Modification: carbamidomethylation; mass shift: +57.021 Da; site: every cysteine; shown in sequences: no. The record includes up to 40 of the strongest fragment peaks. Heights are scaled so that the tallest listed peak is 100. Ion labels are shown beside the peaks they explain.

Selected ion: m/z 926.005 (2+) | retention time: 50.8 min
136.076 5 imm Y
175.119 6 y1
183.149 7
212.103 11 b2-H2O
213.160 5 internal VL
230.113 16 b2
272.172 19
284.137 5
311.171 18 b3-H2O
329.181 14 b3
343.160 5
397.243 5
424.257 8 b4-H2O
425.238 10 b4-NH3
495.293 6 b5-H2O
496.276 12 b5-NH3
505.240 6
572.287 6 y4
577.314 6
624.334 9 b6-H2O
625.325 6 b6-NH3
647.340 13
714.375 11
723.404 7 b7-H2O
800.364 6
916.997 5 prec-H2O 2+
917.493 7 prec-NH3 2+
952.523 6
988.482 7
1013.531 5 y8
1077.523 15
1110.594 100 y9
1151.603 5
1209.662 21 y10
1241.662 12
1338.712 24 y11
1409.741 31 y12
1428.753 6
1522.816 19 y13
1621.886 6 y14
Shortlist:
1. QTVLAEVPTQLVSYFR, very strong
Molecular formula: C85H135N21O25; Monoisotopic mass: 1849.9938 Da; Share of listed intensity explained: 73%; Bond coverage: 9 of 15; Order not fixed by the main ion series: Q1-T2, T9-V12, S13-F15

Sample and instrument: The sample originates from Homo sapiens. Experimental condition: run type: fraction series; strain: Hep3B; material: cells; health: hepatocellular carcinoma; method: Q Exactive, data-dependent LC-MS/MS; fraction: fraction 17. The spectra were recorded with HCD fragmentation.